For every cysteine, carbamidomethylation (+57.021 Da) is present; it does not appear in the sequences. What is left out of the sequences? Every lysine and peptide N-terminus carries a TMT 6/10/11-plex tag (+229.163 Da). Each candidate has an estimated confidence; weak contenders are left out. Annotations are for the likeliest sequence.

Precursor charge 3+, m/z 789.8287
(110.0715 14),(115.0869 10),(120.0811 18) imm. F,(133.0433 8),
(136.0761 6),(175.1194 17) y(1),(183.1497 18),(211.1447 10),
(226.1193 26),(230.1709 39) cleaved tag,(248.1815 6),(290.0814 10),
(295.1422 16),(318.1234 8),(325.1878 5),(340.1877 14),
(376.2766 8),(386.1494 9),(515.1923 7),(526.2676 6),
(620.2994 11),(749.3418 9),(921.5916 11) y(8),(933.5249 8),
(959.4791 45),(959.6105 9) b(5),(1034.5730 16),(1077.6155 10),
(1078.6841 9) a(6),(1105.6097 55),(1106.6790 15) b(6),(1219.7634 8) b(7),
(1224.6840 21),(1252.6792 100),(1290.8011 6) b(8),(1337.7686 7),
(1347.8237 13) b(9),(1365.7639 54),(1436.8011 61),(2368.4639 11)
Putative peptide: FKPGAFIAGVPVQPVLIR, probability 0.90
Elemental formula: C109[13C]8H189N25[15N]2O24
Calculated monoisotopic mass: 2366.4608 Da
Explained intensity: 20%
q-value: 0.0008
Protein match: Lysophospholipid acyltransferase LPCAT4 (LPCAT4, Q643R3)
Residues: 215-232
Organism: Homo sapiens
Order not shown by the fragments: F1-A5, P11-I17

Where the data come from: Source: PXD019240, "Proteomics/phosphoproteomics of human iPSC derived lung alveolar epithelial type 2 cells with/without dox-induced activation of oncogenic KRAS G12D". The sample originates from Homo sapiens. Recorded for this sample: strain: iPSC line with NKX2-1 GFP and SFTPC tdTomato reporters; material: iPSC-derived alveolar epithelial type 2 cells; genotype: doxycycline-inducible KRAS G12D in AAVS1; extract: whole proteome; tmt mix: doxycycline vs vehicle. Cleavage enzyme: trypsin. Instrument of acquisition: Q Exactive HF-X. Where isotope peaks gave a fragment's charge, it was converted to its singly charged m/z.